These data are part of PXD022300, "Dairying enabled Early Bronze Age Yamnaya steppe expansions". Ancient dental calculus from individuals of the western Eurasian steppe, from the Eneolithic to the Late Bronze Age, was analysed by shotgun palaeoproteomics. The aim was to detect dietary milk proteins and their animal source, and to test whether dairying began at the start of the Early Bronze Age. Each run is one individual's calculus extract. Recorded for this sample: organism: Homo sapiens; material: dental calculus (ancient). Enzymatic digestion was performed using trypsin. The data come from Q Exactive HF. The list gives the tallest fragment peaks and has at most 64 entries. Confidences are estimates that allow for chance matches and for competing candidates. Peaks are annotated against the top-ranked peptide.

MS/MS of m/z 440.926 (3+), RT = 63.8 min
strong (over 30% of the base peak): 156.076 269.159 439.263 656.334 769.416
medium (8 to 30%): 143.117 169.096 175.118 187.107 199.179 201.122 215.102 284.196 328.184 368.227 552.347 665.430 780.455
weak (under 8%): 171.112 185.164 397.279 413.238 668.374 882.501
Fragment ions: 156.076 -> y1 +H, 269.159 -> y2 +L, 368.227 -> y3 +V, 439.263 -> y4 +A, 552.347 -> y5 +L, 665.430 -> y6 +L, 780.455 -> y7 +D, 171.112 -> b2 +GI, 656.334 -> b6, 769.416 -> b7 +L, 882.501 -> b8 +L, 143.117 -> a2, 187.107 -> VD-CO internal, 215.102 -> VD internal, 284.196 -> LAV internal, 328.184 -> VDL internal, 397.279 -> LLAV internal, 413.238 -> DLLA internal
Peptide: GIDRVDLLAVLH (0.99)
Formula: C59H101N17O17; Calculated monoisotopic mass: 1319.7561 Da